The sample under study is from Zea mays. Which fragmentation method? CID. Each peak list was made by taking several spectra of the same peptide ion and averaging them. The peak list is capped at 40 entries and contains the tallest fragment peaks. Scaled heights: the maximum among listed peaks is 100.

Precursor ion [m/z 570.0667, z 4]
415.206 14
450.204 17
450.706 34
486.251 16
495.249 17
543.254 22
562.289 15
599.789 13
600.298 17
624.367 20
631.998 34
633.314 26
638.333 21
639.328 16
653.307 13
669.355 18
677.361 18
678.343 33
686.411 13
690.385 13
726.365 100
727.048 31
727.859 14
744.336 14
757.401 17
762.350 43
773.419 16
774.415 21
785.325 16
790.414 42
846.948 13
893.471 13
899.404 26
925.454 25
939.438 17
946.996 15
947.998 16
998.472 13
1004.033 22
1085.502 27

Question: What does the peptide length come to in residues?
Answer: Residues: 22.

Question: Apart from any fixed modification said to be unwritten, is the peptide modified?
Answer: Negative.

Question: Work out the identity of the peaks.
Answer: 415.206 int TIAE, 450.204 y(8)++, 543.254 y(10)++, 599.789 y(11)++, 600.298 y(11)++ M+1, 633.314 y(6)+, 669.355 y(19)+++, 677.361 b(20)+++, 726.365 y(14)++, 744.336 y(7)-H2O+, 762.350 y(7)+, 790.414 y(15)++, 846.948 y(16)++, 899.404 y(8)+, 946.996 y(18)++, 998.472 y(9)+, 1085.502 y(10)+

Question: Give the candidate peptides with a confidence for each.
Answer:
* VATIAELKPGVLSVHEGNDVTK: 99%

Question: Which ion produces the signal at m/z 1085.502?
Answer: The ion observed at m/z 1085.502 is y(10)+. It represents the last 10 residues (SVHEGNDVTK), charge 1+.

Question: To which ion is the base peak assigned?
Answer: m/z 726.365 corresponds to y(14)++, i.e. the last 14 residues (PGVLSVHEGNDVTK), charge 2+.

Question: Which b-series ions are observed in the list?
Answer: b20.

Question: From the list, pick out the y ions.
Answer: y6, y7, y8, y9, y10, y11, y14, y15, y16, y18 and y19.